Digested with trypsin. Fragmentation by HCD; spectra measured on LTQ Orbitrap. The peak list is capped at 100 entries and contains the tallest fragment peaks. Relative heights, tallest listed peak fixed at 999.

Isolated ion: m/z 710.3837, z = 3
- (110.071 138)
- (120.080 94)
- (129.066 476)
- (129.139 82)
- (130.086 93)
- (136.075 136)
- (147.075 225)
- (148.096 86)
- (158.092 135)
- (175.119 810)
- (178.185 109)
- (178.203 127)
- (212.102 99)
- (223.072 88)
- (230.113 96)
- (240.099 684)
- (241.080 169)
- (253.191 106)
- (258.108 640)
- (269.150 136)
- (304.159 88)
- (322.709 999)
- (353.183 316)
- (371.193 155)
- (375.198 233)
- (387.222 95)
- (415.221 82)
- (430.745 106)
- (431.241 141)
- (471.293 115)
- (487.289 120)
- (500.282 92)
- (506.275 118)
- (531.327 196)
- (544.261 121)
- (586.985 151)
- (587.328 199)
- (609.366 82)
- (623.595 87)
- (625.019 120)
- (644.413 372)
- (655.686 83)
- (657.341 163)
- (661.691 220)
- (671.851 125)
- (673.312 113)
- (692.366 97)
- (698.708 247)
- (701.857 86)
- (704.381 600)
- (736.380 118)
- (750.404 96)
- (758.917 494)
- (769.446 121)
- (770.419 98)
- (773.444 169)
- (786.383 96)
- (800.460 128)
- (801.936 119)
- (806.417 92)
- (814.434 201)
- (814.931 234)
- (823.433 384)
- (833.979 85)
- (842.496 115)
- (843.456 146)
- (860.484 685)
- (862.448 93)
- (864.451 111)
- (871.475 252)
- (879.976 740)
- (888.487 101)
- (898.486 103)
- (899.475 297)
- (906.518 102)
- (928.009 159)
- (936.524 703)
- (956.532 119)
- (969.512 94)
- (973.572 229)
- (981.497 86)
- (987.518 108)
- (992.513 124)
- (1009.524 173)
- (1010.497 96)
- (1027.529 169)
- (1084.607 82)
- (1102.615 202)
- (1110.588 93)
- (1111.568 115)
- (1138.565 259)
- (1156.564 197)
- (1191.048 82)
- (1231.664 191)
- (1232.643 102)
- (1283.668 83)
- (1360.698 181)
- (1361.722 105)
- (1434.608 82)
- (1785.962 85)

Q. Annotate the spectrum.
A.
158.092,y1-NH3
175.119,y1
230.113,a2
240.099,b2-H2O
241.080,b2-NH3
258.108,b2
304.159,y2
322.709,y5²⁺
353.183,b3-H2O
371.193,b3
375.198,y3
387.222,y6²⁺
415.221,internal EK(+28.03)E
430.745,y7²⁺
487.289,y8²⁺
531.327,y4
544.261,internal EK(+28.03)EE
586.985,y14³⁺
644.413,y5
671.851,y11-H2O²⁺
704.381,precursor-H2O³⁺
750.404,y12-NH3²⁺
758.917,y12²⁺
769.446,b6
773.444,y6
814.434,y13-H2O²⁺
814.931,y13-NH3²⁺
823.433,y13²⁺
843.456,y7-NH3
860.484,y7
871.475,y14-NH3²⁺
879.976,y14²⁺
898.486,b7
928.009,y15-NH3²⁺
936.524,y15²⁺
956.532,y8-NH3
969.512,b16-NH3²⁺
973.572,y8
1009.524,b8-H2O
1010.497,b8-NH3
1027.529,b8
1084.607,y9-H2O
1102.615,y9
1138.565,b9-H2O
1156.564,b9
1231.664,y10
1360.698,y11

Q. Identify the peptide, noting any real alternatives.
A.
1) EQLLEK(+28.03)EEEISELK(+28.03)AER (90%)